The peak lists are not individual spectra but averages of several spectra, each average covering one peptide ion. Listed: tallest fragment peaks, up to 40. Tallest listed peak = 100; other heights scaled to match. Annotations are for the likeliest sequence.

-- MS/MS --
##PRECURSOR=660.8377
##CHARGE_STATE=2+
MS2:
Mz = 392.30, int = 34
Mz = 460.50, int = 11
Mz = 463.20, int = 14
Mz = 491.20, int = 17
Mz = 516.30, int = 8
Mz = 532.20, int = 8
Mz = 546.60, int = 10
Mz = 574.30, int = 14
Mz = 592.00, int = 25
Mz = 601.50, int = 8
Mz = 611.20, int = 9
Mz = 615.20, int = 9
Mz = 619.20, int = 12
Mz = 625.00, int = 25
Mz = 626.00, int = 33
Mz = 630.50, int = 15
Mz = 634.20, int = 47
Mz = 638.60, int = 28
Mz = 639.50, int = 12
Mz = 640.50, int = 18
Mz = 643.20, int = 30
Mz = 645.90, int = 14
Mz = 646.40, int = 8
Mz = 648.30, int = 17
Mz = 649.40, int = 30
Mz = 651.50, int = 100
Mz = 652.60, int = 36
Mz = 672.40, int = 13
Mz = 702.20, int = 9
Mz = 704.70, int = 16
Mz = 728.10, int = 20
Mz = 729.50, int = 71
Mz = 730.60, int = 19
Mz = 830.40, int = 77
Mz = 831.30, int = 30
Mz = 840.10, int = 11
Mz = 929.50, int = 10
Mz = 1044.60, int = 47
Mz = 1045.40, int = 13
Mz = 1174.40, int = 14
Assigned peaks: 460.50: y4, 672.40: y6 +PD, 729.50: y7 +G, 830.40: y8 +T, 929.50: y9 +V, 1044.60: y10 +D, 392.30: b3 +FED, 491.20: b4 +V, 649.40: b6 +TG, 1174.40: b11, 574.30: b5-H2O, 463.20: a4, 651.50: p-H2O(2+), 730.60: y7 isotope, 831.30: y8 isotope, 1045.40: y10 isotope
Plausible peptides:
1) FEDVTGPDTVIK (confidence 99%)
Modified residues: none
Monoisotopic mass: 1319.6609 Da
Share of listed intensity explained: 54%
Backbone bonds with an ion: 7 of 11
Protein match: Pre-mRNA-splicing factor ATP-dependent RNA helicase prp16 (prp16, Q9P774)
Protein positions: 575-586
Protein's organism: Schizosaccharomyces pombe
Order taken from the database: F1-E2, P7-D8, T9-I11

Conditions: Sampled organism(s): Schizosaccharomyces pombe. The fragments were produced by CID. MS2 resolution: low (0.5 m/z tolerance).